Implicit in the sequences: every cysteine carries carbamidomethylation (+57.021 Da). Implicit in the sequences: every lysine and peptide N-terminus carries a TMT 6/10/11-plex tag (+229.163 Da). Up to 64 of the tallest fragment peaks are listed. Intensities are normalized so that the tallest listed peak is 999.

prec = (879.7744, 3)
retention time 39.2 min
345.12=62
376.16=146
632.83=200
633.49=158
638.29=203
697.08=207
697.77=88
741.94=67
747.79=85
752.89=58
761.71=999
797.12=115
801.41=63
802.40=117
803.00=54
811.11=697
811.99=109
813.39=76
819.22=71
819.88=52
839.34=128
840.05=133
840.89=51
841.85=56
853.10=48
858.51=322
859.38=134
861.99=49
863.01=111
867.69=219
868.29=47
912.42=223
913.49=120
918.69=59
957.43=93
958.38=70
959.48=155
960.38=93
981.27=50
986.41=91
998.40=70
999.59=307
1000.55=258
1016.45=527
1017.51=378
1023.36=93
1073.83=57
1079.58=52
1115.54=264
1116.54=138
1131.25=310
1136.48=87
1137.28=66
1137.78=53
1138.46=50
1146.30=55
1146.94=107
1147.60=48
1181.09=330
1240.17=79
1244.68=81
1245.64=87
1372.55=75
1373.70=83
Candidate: DGYTFVSHQQ[Deamidated]EVGTGYFDK (confidence 55%) or DGYTFVSHQ[Deamidated]QEVGTGYFDK (confidence 20%) or DGYTFVSHQQEVGTGYFDK with an M+1 precursor (confidence 15%)
Organism: Escherichia coli
Matched peaks (top candidate): 345.12 is b1; 376.16 is y1; 632.83 is b9++; 638.29 is y3; 697.77 is b10++; 752.89 is b11-H2O++; 761.71 is b11++; 801.41 is y4; 802.40 is b12-H2O++; 811.11 is b12++ or y12-H2O++; 813.39 is b5; 819.88 is y12++; 840.05 is b13++; 858.51 is y5; 859.38 is y5 13C; 912.42 is b6; 913.49 is b6 13C; 959.48 is y6; 960.38 is y6 13C; 986.41 is y15++; 998.40 is y7-H2O; 999.59 is b7; 1016.45 is y7; 1017.51 is y7 13C; 1073.83 is b17++; 1115.54 is y8; 1116.54 is y8 13C; 1131.25 is b18++; 1136.48 is b8; 1146.94 is y18++; 1244.68 is y9; 1373.70 is y10

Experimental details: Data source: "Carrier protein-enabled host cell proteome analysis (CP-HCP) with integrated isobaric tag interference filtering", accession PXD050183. The biological material was derived from Escherichia coli. Recorded for this sample: strain: DH5-alpha; material: cell lysate digest; medium: LB broth. The enzyme used for digestion was trypsin. Instrument = Orbitrap Fusion; fragmentation = CID. Fragment m/z values are accurate only to about 0.5.